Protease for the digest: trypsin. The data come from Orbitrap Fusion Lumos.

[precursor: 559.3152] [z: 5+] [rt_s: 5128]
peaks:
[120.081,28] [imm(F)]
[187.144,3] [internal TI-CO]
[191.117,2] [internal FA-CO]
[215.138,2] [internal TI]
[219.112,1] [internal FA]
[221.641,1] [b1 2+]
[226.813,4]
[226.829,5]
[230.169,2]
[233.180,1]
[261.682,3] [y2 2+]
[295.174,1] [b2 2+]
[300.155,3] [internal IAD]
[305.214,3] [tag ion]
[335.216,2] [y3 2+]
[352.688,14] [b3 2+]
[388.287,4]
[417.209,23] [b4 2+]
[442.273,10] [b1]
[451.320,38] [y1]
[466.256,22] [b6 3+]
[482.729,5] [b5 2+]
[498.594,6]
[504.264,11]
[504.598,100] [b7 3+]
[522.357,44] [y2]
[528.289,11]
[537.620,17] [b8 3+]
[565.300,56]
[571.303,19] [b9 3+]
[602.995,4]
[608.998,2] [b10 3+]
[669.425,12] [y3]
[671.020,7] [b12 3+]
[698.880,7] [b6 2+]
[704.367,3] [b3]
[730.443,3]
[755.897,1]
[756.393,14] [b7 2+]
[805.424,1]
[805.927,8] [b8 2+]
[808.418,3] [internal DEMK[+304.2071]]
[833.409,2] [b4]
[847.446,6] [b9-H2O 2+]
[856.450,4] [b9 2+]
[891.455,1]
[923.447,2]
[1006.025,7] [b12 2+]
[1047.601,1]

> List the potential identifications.
[+304.2071]-HFDEMK[+304.2071]DVTIADLFAK[+304.2071]
Match confidence: 99%